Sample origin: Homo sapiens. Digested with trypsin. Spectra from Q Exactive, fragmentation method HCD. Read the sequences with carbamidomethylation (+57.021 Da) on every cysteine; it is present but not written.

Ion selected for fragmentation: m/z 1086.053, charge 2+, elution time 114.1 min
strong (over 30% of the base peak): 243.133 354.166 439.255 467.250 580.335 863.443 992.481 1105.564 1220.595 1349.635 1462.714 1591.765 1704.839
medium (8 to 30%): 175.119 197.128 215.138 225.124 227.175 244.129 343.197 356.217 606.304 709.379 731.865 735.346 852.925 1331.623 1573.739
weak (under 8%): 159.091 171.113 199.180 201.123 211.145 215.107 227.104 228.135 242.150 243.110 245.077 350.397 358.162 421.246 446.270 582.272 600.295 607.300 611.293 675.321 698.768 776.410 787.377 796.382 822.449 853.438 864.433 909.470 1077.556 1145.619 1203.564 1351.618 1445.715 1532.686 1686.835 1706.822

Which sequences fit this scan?
(-17.03)-QIEILELEDLEKECSLAR, probability 99%

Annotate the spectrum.
175.119 → y1
446.270 → y4
606.304 → y5
735.346 → y6
863.443 → y7
992.481 → y8
1105.564 → y9
1220.595 → y10
1349.635 → y11
675.321 → y11^2
1462.714 → y12
731.865 → y12^2
1591.765 → y13
796.382 → y13^2
1704.839 → y14
852.925 → y14^2
909.470 → y15^2
225.124 → b2
354.166 → b3
467.250 → b4
580.335 → b5
709.379 → b6
1203.564 → y10-NH3
1331.623 → y11-H2O
1573.739 → y13-H2O
787.377 → y13-H2O^2
1686.835 → y14-H2O
197.128 → a2
439.255 → a4
199.180 → int. IL-CO
201.123 → int. SL
215.138 → int. IE-CO
227.175 → int. IL
243.133 → int. IE
245.077 → int. ED
356.217 → int. IEI
358.162 → int. LED

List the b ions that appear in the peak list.
b2, b3, b4, b5 and b6.

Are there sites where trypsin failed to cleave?
The sequence shows 1: after K12.

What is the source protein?
Nuclear pore complex protein Nup160 (NUP160, Q12769), residues 1174 to 1191.

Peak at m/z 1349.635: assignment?
That peak, m/z 1349.635, is y11: the last 11 residues (EDLEKECSLAR), charge 1+.